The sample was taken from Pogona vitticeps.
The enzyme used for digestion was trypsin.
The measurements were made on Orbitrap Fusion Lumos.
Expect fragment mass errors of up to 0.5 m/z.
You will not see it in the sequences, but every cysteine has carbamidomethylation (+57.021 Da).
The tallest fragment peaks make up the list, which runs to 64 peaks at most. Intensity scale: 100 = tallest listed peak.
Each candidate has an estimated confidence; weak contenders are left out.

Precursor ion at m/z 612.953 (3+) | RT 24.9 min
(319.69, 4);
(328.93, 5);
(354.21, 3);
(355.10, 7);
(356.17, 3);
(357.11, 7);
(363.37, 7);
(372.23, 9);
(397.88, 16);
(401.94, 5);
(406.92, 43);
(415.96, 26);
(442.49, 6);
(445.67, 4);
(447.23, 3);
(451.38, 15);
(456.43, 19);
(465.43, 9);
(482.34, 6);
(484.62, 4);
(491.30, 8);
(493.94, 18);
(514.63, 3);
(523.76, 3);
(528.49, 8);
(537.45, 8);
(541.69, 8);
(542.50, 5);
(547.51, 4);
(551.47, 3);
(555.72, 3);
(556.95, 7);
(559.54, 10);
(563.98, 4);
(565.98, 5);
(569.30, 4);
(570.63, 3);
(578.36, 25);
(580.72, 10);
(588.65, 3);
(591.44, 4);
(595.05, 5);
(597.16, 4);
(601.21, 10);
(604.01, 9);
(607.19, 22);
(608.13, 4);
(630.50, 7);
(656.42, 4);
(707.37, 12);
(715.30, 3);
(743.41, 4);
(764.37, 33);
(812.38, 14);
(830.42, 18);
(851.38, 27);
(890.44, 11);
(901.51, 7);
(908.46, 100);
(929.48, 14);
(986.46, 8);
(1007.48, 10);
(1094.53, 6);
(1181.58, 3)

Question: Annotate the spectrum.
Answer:
491.30	y4
578.36	y5 +S
707.37	y6 +E
354.21	y6++
764.37	y7 +G
851.38	y8 +S
908.46	y9 +G
1007.48	y10 +V
1094.53	y11 +S
1181.58	y12 +S
591.44	y12++
482.34	b4
569.30	b5 +S
656.42	b6 +S
743.41	b7 +S
372.23	b7++
830.42	b8 +S
415.96	b8++
929.48	b9 +V
465.43	b9++
986.46	b10 +G
493.94	b10++
537.45	b11++ +S
565.98	b12++ +G
630.50	b13++ +E
890.44	y9-H2O
812.38	b8-H2O
406.92	b8-H2O++
456.43	b9-H2O++
607.19	prec-H2O+++

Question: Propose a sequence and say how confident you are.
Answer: SRTHSSSSVGSGESSQTR [confident]

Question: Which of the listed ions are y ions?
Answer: y4, y5, y6, y7, y8, y9, y10, y11 and y12.

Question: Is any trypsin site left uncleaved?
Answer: The missed-cleavage count is 1, with no cut after R2.